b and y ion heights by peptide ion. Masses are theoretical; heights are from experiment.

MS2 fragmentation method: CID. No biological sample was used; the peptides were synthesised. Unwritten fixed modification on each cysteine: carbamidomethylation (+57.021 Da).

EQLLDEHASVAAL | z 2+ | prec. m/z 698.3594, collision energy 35
203.14,"5" "y2"|258.11,"4" "b2"|
274.18,"7" "y3"|371.19,"7" "b3"|
373.24,"5" "y4"|399.21,"2" "y8++"|
456.72,"7" "y9++"|460.28,"4" "y5"|
468.72,"12" "b8++"|484.28,"9" "b4"|
512.24,"18" "b9++"|513.27,"4" "y10++"|
531.31,"5" "y6"|561.77,"11" "b10++"|
569.81,"11" "y11++"|597.29,"75" "b11++"|
599.30,"7" "b5"|632.81,"100" "b12++"|
633.84,"52" "y12++"|668.37,"12" "y7"|
728.35,"4" "b6"|797.42,"7" "y8"|
865.41,"4" "b7"|912.44,"18" "y9"|
936.44,"5" "b8"|1023.47,"9" "b9"|
1025.53,"7" "y10"|1122.54,"23" "b10"|
1138.61,"12" "y11"|1193.58,"30" "b11"

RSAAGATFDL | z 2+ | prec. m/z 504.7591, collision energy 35
244.14,"2" "b2"|247.13,"29" "y2"|
308.16,"1" "b7++"|315.18,"4" "b3"|
381.70,"3" "b8++"|386.21,"10" "b4"|
394.20,"17" "y3"|439.21,"96" "b9++"|
443.24,"7" "b5"|495.24,"100" "y4"|
514.27,"39" "b6"|566.28,"3" "y5"|
615.32,"29" "b7"|623.30,"4" "y6"|
694.34,"4" "y7"|762.39,"52" "b8"|
765.38,"2" "y8"|852.41,"1" "y9"|
877.42,"34" "b9"

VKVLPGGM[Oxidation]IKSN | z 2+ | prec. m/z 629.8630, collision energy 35
228.17,"11" "b2"|327.24,"8" "b3"|
348.19,"3" "y3"|410.21,"4" "y8++"|
440.32,"33" "b4"|466.75,"3" "y9++"|
520.32,"5" "b10++"|537.38,"2" "b5"|
563.84,"16" "b11++"|580.33,"5" "y11++"|
594.40,"1" "b6"|608.31,"2" "y5"|
651.42,"2" "b7"|665.33,"2" "y6"|
722.35,"3" "y7"|798.45,"2" "b8"|
819.40,"100" "y8"|911.54,"5" "b9"|
932.49,"19" "y9"|1031.56,"20" "y10"|
1039.63,"5" "b10"

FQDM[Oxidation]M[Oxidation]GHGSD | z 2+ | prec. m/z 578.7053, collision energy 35
276.13,"37" "b2"|310.11,"2" "y6++"|
391.16,"9" "b3"|415.16,"5" "y4"|
440.16,"8" "b7++"|441.14,"4" "y8++"|
468.67,"6" "b8++"|472.18,"6" "y5"|
505.17,"11" "y9++"|512.19,"26" "b9++"|
538.20,"23" "b4"|619.21,"11" "y6"|
685.23,"3" "b5"|742.25,"1" "b6"|
766.25,"16" "y7"|879.31,"11" "b7"|
881.28,"100" "y8"|936.33,"3" "b8"|
1009.33,"1" "y9"

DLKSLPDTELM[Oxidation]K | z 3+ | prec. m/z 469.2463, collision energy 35
147.11,"5" "y1"|229.12,"15" "b2"|
279.17,"3" "b5++"|294.15,"5" "y2"|
319.16,"21" "y5++"|327.69,"10" "b6++"|
357.21,"4" "b3"|376.68,"8" "y6++"|
385.21,"14" "b7++"|407.23,"36" "y3"|
425.20,"100" "y7++"|435.73,"19" "b8++"|
444.25,"10" "b4"|500.25,"11" "b9++"|
525.26,"3" "y9++"|536.27,"19" "y4"|
556.80,"4" "b10++"|557.33,"74" "b5"|
589.31,"55" "y10++"|630.31,"10" "b11++"|
637.32,"22" "y5"|752.35,"11" "y6"|
769.41,"10" "b7"|849.40,"1" "y7"

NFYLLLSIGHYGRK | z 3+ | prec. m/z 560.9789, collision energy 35
262.12,"9" "b2"|415.74,"2" "y7++"|
425.18,"7" "b3"|459.25,"5" "y8++"|
515.79,"9" "y9++"|523.30,"2" "y4"|
538.27,"3" "b4"|572.34,"10" "y10++"|
628.88,"25" "y11++"|651.35,"1" "b5"|
710.41,"100" "y12++"|783.94,"4" "y13++"